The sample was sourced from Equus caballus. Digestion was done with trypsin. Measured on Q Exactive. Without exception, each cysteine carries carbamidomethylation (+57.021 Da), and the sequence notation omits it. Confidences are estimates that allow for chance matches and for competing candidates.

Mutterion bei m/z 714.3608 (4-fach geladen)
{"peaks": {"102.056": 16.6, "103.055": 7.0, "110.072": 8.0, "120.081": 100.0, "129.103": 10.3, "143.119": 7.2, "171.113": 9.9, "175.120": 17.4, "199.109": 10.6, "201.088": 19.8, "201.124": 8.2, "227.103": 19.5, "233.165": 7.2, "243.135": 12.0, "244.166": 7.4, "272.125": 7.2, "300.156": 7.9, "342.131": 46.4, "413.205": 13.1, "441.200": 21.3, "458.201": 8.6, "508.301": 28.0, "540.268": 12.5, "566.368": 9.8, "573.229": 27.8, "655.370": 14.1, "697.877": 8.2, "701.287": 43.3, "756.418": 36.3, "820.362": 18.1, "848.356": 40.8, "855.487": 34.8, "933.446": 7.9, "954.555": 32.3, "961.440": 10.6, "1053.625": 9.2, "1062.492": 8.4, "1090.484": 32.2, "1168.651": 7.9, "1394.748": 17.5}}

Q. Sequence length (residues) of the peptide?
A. 25 residues long.

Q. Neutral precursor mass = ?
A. Using (m/z − 1.00728) × 4, the mass is 2853.414 Da.

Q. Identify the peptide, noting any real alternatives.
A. REGDDQFLEVAEAPEDVVVTFPVHR (confident)

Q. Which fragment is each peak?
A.
ion	m/z
y1	175.120
y4	508.301
y5	655.370
y6	756.418
y7	855.487
y8	954.555
y9	1053.625
y10	1168.651
y12	1394.748
y12(2+)	697.877
b4	458.201
b5	573.229
b6	701.287
b7	848.356
b8	961.440
b9	1090.484
a7	820.362
a8	933.446
a9	1062.492
internal VA-CO	143.119
internal VA	171.113
internal PE-CO	199.109
internal AE	201.088
internal VT	201.124
internal PE	227.103
internal LE	243.135
internal AEA	272.125
internal EVA	300.156
internal PED	342.131
internal PEDV	441.200
internal PEDVV	540.268
immonium E	102.056
immonium H	110.072
immonium F	120.081

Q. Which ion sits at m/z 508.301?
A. m/z 508.301 is labelled y4, which refers to the last 4 residues (PVHR), charge 1+.

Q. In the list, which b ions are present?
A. b4, b5, b6, b7, b8 and b9.

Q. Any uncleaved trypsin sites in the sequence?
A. Cleavage was missed after R1, for a total of 1.